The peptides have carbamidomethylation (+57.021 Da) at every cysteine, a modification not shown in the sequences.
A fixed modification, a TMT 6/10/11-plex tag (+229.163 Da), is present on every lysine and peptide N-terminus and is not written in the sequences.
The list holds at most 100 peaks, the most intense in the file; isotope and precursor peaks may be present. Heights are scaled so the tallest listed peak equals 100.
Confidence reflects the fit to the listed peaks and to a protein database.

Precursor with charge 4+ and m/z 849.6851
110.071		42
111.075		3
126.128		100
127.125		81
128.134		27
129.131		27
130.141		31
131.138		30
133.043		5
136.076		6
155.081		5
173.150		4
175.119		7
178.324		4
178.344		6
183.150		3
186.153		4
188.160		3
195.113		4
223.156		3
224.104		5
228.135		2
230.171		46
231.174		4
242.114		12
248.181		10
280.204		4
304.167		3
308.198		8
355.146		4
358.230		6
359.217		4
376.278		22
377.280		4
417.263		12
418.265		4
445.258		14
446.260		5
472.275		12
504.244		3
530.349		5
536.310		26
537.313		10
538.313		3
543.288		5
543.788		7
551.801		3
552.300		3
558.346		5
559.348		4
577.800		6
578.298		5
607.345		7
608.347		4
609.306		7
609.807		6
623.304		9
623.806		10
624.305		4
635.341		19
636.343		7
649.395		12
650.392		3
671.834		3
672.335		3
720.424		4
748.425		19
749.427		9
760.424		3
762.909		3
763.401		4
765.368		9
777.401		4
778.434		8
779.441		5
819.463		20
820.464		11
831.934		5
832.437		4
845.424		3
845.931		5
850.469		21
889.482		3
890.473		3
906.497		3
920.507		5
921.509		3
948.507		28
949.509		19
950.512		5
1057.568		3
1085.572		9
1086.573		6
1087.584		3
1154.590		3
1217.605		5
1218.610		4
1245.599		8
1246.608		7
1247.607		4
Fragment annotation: y1 376.278, y2 536.310, y3 649.395, y4 778.434, y5 906.497, b1 358.230, b2 472.275, b3 635.341, b4 748.425, b5 819.463, b6 948.507, b7 1085.572, b7^2 543.288, b8 1245.599, b8^2 623.304, b9^2 671.834, b12^2 845.424, y4-H2O 760.424, y5-NH3 889.482, a3 607.345, a6 920.507, a7 1057.568, a8 1217.605, int PG 155.081, int PP 195.113, int PGS-H2O 224.104, int VQ 228.135, int PGS 242.114, int PPL 308.198, int CPP 355.146, int PPLH 445.258, int PPLHI 558.346, immonium H 110.071, immonium C(cam) 133.043, immonium Y 136.076, whole tag 230.171, reporter ion 126.128, reporter ion 127.125, reporter ion 128.134, reporter ion 129.131, reporter ion 130.141, reporter ion 131.138, immonium H M+1 111.075, whole tag M+1 231.174, y1 M+1 377.280, int PPLH M+1 446.260, y2 M+1 537.313, y2 M+2 538.313, b7^2 M+1 543.788, int PPLHI M+1 559.348, a3 M+1 608.347, b8^2 M+1 623.806, b8^2 M+2 624.305, b3 M+1 636.343, b9^2 M+1 672.335, b4 M+1 749.427, y4 M+1 779.441, b5 M+1 820.464, a6 M+1 921.509, b6 M+1 949.509, b6 M+2 950.512, b7 M+1 1086.573, b7 M+2 1087.584, a8 M+1 1218.610, b8 M+1 1246.608, b8 M+2 1247.607
First choice: QNYLAEHCPPLHIPGSMSEVQELCK
Chance of being right: 0.99
Competing matches: none
Modified residues: only the fixed ones | Elemental formula: C142[13C]8H237N37[15N]2O44S3 | Monoisotopic mass: 3394.6878 Da | Precursor mass error: +6.9 ppm | Intensity explained: 83% | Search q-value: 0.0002 | Source protein: Troponin I, fast skeletal muscle (TNNI2, P48788) | Species: Homo sapiens | Observed mass: 3394.711 Da | Residues the ladder does not order: P10-H12, I13-V20

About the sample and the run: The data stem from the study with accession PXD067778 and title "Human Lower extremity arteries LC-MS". The sample derives from Homo sapiens. The protease used was trypsin. MS2 spectra: HCD, acquired on TripleTOF 5600.